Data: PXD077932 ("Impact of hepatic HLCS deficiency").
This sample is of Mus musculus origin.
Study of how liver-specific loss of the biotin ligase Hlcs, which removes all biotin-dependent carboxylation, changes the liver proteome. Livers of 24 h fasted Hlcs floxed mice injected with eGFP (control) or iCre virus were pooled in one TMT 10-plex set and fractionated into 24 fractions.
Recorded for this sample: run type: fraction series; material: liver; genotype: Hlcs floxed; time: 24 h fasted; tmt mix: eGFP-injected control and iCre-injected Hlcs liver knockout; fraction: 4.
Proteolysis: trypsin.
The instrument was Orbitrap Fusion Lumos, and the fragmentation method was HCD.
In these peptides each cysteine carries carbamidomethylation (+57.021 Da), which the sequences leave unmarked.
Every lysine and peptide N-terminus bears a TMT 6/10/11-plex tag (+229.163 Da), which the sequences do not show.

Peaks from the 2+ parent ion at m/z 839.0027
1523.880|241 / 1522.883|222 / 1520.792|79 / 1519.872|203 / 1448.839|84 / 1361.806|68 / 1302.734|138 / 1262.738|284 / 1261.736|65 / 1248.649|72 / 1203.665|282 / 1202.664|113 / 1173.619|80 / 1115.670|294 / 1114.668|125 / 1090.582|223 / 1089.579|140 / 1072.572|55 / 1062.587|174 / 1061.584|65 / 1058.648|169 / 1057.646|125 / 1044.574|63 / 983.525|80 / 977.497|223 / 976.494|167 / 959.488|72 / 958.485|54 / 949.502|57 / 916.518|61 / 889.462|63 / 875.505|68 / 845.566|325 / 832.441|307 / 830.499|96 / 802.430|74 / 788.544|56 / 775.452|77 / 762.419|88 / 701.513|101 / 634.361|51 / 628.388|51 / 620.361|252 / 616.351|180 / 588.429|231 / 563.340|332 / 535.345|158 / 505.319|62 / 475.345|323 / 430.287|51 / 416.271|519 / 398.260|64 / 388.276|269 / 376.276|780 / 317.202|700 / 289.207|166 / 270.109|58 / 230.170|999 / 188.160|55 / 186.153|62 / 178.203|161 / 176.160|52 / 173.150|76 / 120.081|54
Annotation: 230.17 intact tag; 376.28 y1+; 317.20 b1+; 416.27 b2+; 563.34 b3+; 845.57 y6+; 475.35 y2+; 832.44 b6+; 388.28 a2+; 620.36 b4+; 588.43 y3+; 976.49 b8+; 289.21 a1+; 535.35 a3+; 1089.58 b9+; 1057.65 y8+; 1114.67 y9+; 1202.66 b10+; 701.51 y4+; 1061.58 a9+; 1261.74 y10+; 398.26 b2-H2O+; 889.46 b7+; 270.11 int(GPD); 788.54 y5+; 958.49 b8-H2O+; 120.08 imm. F
Candidate: SVFGPDGSLLVK
Confidence: very high, 99%
Lower-ranked matches: nothing close
Mods: only the fixed ones | Share of listed intensity explained: 60% | Bonds covered: 10 of 11 | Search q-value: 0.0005 | Source protein: Omega-amidase NIT2 (Nit2, Q9JHW2) | Protein positions: 98-109 | Organism: Mus musculus | Precursor neutral mass: 1675.991 Da | Specificity: one end was not made by the enzyme | Order taken from the database: P5-D6